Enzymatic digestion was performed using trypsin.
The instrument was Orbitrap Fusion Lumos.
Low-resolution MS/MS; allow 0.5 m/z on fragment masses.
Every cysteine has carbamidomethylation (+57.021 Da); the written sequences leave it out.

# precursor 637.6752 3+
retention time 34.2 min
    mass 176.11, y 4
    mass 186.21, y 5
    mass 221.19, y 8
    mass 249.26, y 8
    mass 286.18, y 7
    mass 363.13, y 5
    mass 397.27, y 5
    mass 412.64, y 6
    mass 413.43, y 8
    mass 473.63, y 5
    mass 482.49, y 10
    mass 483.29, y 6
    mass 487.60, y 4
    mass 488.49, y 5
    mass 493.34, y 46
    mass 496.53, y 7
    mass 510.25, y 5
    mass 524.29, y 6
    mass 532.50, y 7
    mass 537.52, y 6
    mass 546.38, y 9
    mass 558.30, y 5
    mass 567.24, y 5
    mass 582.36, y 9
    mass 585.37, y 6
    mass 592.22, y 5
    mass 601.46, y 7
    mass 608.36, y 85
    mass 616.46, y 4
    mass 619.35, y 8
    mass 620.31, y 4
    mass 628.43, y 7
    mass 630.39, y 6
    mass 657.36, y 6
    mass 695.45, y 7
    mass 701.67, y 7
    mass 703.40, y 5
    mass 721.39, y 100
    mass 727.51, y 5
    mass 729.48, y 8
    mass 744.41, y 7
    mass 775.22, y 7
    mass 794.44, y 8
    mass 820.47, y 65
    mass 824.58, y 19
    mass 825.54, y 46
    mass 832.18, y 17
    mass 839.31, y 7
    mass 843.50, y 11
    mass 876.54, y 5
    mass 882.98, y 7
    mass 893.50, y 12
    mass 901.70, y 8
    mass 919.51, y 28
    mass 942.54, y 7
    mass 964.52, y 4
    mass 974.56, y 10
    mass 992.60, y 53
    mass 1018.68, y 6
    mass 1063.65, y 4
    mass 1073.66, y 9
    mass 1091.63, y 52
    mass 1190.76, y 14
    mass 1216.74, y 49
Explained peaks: y4 at 493.34, y5 +D at 608.36, y6 +L at 721.39, y7 +V at 820.47, y8 +V at 919.51, y9 +V at 1018.68, y11 +PT at 1216.74, y14^2+ +FGK at 775.22, y15^2+ +N at 832.18, b2 +FT at 249.26, b3 +N at 363.13, b4 +F at 510.25, b5 +G at 567.24, b6 +K at 695.45, b8 +PT at 893.50, b9 +V at 992.60, b10 +V at 1091.63, b10^2+ at 546.38, b11 +V at 1190.76, y6-H2O at 703.40, b8-NH3 at 876.54, b9-H2O at 974.56, b10-H2O at 1073.66, b14-H2O^2+ at 729.48, a2 at 221.19
Best hit: FTNFGKPTVVVLDGNFR
Posterior probability: 0.99
Other possibilities: none found
Molecular formula: C89H135N23O24
Precursor error: -0.7 ppm
Cleavages seen: 11 of 16
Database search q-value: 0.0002
Neutral mass: 1910.004 Da